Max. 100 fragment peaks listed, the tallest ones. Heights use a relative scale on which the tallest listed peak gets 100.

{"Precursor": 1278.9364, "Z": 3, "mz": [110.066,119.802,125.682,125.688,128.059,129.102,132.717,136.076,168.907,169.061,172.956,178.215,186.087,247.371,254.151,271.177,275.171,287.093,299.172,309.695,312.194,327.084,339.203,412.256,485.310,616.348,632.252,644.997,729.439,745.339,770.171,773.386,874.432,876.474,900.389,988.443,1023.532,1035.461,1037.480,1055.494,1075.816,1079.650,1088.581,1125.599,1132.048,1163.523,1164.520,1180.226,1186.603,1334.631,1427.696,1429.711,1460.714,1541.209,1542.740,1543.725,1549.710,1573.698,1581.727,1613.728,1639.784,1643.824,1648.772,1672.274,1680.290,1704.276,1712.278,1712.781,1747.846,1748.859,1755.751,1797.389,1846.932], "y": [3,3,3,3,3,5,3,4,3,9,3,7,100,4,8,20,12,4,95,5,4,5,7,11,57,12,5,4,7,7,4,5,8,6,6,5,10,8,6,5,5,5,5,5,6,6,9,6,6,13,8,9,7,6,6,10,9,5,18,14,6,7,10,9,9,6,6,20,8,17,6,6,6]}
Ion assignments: none made
Match: unassigned

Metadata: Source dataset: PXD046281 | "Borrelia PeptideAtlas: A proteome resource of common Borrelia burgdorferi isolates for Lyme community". Organism(s): Borreliella burgdorferi. Conditions of this sample: run type: fraction series; strain: B31-5A4; extract: total proteome, high pH reversed-phase fractionation; fraction: fraction 10.